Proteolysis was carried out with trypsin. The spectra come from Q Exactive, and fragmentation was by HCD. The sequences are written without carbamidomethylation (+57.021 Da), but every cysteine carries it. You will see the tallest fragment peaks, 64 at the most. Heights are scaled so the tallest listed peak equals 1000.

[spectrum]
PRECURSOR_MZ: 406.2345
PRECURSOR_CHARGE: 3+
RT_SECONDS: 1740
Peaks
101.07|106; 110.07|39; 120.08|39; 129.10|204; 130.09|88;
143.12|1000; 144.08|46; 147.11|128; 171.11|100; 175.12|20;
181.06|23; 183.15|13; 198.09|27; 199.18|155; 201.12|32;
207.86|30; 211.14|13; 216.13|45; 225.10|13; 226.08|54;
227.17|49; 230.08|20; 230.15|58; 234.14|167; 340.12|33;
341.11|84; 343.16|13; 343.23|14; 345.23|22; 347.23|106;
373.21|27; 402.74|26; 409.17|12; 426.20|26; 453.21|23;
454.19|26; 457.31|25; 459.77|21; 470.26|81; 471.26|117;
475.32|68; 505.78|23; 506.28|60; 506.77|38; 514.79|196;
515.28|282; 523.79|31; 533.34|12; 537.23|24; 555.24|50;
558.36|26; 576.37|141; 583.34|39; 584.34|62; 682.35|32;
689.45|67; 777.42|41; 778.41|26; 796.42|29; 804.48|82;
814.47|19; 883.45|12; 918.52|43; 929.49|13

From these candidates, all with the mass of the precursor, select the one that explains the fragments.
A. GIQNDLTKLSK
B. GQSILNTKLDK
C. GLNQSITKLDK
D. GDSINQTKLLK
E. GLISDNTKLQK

Option: A; peptide: GIQNDLTKLSK. b and y ions matched: 13 for A, 1 for B, 5 for C, 1 for D and 3 for E.

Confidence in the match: firm
Fragment ions: 147.11 is y1 | 234.14 is y2 | 347.23 is y3 | 475.32 is y4 | 576.37 is y5 | 689.45 is y6 | 345.23 is y6 2+ | 804.48 is y7 | 402.74 is y7 2+ | 918.52 is y8 | 459.77 is y8 2+ | 523.79 is y9 2+ | 171.11 is b2 | 129.10 is y1-H2O | 130.09 is y1-NH3 | 216.13 is y2-H2O | 457.31 is y4-H2O | 558.36 is y5-H2O | 514.79 is y9-H2O 2+ | 515.28 is y9-NH3 2+ | 143.12 is a2 | 201.12 is internal-LS | 230.08 is internal-ND | 230.15 is internal-TK | 343.23 is internal-LTK | 101.07 is imm(Q)